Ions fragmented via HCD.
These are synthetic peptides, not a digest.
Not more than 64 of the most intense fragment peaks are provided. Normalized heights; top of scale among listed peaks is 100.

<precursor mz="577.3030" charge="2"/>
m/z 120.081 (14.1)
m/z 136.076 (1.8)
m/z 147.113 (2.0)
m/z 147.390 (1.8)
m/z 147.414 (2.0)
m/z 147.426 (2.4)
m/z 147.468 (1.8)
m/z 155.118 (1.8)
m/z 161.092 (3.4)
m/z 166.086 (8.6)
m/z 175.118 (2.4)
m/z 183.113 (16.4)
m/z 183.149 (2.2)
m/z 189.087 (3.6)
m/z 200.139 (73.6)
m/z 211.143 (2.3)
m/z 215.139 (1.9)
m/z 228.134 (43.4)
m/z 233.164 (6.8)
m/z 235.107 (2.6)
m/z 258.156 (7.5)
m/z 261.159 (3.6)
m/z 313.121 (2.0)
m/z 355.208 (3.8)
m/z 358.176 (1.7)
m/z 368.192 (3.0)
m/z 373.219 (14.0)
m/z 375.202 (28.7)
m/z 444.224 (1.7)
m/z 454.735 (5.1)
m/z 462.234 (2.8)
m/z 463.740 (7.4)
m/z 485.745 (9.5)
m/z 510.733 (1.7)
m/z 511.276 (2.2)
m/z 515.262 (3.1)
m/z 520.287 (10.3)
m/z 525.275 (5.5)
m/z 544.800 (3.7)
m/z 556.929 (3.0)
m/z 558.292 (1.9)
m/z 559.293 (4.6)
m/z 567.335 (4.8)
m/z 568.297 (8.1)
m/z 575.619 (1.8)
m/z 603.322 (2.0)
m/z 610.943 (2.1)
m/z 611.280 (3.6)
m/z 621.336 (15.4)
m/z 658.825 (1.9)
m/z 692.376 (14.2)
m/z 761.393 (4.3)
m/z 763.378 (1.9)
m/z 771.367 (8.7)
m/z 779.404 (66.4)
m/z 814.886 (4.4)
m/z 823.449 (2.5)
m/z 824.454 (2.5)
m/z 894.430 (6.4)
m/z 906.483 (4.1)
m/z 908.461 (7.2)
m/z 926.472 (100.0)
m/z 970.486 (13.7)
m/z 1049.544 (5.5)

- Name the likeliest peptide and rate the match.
  NLFSATFPTR - very high

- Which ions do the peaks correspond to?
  [(926.472, "y8"), (200.139, "a2"), (779.404, "y7"), (228.134, "b2"), (375.202, "b3"), (621.336, "y5"), (692.376, "y6"), (120.081, "imm F"), (373.219, "y3"), (520.287, "y4"), (568.297, "parent-H2O^2"), (258.156, "y2-H2O"), (463.740, "y8^2"), (908.461, "y8-H2O"), (233.164, "int(LF-CO)"), (454.735, "y8-H2O^2"), (761.393, "y7-H2O"), (355.208, "y3-H2O"), (261.159, "int(LF)"), (515.262, "b5-H2O"), (462.234, "b4"), (235.107, "int(FS)"), (175.118, "y1"), (511.276, "y9-H2O^2"), (603.322, "y5-H2O"), (763.378, "b7-H2O"), (444.224, "b4-H2O"), (358.176, "b3-NH3")]

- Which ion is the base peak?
  m/z 926.472 is labelled y8, which refers to the last 8 residues (FSATFPTR), charge 1+.